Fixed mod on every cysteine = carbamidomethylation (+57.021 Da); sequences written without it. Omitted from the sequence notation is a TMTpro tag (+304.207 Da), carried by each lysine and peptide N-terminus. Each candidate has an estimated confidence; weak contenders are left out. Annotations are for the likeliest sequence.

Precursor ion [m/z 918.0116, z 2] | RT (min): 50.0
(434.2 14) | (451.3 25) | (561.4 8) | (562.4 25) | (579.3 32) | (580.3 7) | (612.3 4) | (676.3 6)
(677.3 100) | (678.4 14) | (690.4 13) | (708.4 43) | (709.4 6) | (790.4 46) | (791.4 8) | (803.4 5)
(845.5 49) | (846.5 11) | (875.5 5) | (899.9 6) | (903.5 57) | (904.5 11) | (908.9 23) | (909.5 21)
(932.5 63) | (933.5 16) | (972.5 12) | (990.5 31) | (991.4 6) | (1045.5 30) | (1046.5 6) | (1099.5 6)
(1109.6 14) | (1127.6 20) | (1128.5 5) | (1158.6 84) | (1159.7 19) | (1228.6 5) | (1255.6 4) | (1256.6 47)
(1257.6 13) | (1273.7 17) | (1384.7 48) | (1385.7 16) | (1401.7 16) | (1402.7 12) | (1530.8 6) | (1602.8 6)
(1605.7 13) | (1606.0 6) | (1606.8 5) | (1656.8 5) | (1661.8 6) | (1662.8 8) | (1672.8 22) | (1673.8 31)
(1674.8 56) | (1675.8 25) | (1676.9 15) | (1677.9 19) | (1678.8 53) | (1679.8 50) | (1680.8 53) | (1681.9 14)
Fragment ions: y1+ = 451.3 | y2+ = 579.3 | y3+ = 708.4 | y4+ = 845.5 | y5+ = 932.5 | y6+ = 1045.5 | y7+ = 1158.6 | y8+ = 1273.7 | y9+ = 1401.7 | b1+ = 434.2 | b3+ = 677.3 | b4+ = 790.4 | b5+ = 903.5 | b6+ = 990.5 | b7+ = 1127.6 | b8+ = 1256.6 | b9+ = 1384.7 | y2-H2O+ = 561.4 | y3-H2O+ = 690.4 | y8-H2O+ = 1255.6 | b6-H2O+ = 972.5 | b7-H2O+ = 1109.6 | a5+ = 875.5 | a7+ = 1099.5 | a8+ = 1228.6 | b2+ or y2-NH3+ = 562.4 | precursor-H2O++ = 908.9 | y2+ M+1 = 580.3 | b3+ M+1 = 678.4 | y3+ M+1 = 709.4 | b4+ M+1 = 791.4 | y4+ M+1 = 846.5 | b5+ M+1 = 904.5 | y5+ M+1 = 933.5 | b6+ M+1 = 991.4 | y6+ M+1 = 1046.5 | b7+ M+1 = 1128.5 | y7+ M+1 = 1159.7 | b8+ M+1 = 1257.6 | b9+ M+1 = 1385.7 | y9+ M+1 = 1402.7
Proposed peptides:
1. EQDLLSHEQK, 0.99
Modifications: only the fixed ones
Formula: C67[13C]14H133N17[15N]4O26
Monoisotopic mass: 1834.0082 Da
Precursor error: +0.3 ppm
Matched intensity: 69%
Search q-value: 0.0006
Residues whose order the peaks leave open: none

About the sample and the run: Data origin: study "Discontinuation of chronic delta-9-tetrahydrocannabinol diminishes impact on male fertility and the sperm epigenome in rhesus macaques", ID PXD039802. The sample derives from Macaca mulatta. Recorded for this sample: run type: fraction series; material: seminal fluid; mixed conditions: pre-THC, moderate THC, heavy THC and post-discontinuation samples plus pooled reference. Enzyme used for proteolysis: trypsin. Source instrument: Orbitrap Fusion. Fragment tolerance: 0.5 m/z.